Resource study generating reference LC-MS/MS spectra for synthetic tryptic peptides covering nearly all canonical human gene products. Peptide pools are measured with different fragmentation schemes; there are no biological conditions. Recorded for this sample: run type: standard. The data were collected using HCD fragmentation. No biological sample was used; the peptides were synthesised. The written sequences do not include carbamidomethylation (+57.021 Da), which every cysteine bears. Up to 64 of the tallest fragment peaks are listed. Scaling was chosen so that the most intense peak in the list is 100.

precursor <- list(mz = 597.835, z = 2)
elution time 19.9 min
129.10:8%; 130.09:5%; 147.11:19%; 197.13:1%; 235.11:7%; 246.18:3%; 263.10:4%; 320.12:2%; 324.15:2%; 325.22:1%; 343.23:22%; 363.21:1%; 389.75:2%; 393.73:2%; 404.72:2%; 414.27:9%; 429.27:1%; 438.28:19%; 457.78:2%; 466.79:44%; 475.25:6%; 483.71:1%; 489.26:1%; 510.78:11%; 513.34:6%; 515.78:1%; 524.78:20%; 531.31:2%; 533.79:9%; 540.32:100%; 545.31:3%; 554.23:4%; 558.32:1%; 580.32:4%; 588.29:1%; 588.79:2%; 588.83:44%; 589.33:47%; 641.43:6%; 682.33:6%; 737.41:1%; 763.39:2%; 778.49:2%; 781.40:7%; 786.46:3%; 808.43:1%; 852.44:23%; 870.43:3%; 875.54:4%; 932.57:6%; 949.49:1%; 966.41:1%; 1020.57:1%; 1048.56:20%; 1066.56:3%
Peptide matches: {"DFGPHKVAPVK": 0.99}
Monoisotopic mass: 1193.6557 Da
Intensity explained: 89%
Bonds covered: 10 of 10
Neutral mass: 1193.655 Da
Peak assignments:
147.11	y(1)
246.18	y(2)
343.23	y(3)
414.27	y(4)
513.34	y(5)
641.43	y(6)
778.49	y(7)
389.75	y(7)^2
875.54	y(8)
438.28	y(8)^2
932.57	y(9)
466.79	y(9)^2
540.32	y(10)^2
263.10	b(2)
320.12	b(3)
554.23	b(5)
682.33	b(6)
781.40	b(7)
852.44	b(8)
949.49	b(9)
475.25	b(9)^2
1048.56	b(10)
524.78	b(10)^2
129.10	y(1)-H2O
130.09	y(1)-NH3
325.22	y(3)-H2O
763.39	b(7)-H2O
515.78	b(10)-H2O^2
235.11	a(2)
1020.57	a(10)
588.83	precursor-H2O^2
589.33	precursor-NH3^2
197.13	int PV